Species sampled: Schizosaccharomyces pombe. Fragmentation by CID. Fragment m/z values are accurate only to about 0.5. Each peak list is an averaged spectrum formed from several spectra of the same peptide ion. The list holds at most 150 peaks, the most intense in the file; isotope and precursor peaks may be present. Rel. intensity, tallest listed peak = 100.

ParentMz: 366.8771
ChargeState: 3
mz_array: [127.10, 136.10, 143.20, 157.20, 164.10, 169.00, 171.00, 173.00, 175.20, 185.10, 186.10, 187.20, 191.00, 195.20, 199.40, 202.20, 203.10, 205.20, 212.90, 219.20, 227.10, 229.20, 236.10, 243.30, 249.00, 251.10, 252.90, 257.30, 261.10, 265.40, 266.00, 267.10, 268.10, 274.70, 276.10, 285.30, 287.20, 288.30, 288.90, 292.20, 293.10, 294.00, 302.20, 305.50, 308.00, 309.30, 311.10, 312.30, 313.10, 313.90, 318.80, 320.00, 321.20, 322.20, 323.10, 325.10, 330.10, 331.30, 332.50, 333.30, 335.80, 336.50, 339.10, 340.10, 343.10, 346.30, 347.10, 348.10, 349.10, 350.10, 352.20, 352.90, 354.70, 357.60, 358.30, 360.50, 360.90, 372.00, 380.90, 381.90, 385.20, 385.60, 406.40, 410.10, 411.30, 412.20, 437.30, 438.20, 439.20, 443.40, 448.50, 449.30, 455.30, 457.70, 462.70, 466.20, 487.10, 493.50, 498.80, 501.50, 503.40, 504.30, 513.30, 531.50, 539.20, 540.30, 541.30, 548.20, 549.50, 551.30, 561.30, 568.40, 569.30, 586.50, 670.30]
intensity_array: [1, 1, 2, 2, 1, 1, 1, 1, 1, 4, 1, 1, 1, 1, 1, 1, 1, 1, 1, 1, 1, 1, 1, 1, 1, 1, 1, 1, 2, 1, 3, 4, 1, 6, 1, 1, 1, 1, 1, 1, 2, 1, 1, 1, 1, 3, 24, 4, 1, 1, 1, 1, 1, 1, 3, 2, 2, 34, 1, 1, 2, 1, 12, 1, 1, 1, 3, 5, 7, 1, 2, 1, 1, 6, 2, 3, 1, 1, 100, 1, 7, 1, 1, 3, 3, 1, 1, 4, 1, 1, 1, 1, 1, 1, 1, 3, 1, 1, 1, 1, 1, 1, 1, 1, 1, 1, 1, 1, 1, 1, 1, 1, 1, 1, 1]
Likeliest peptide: E[Glu->pyro-Glu]GGIVLHVHR
How sure: high
Alternative assignments: none
Modifications: cyclisation to pyroglutamate on E1 | Chemical formula: C49H79N17O12 | Theoretical neutral mass: 1097.6094 Da | Backbone bonds with an ion: 3 of 9 | Species: Schizosaccharomyces pombe
Fragment annotation:
380.90 → y_6 2+
331.30 → y_5 2+
311.10 → y_8 3+ or a_4
339.10 → b_4
274.70 → y_4 2+
438.20 → b_5
439.20 → b_5 isotope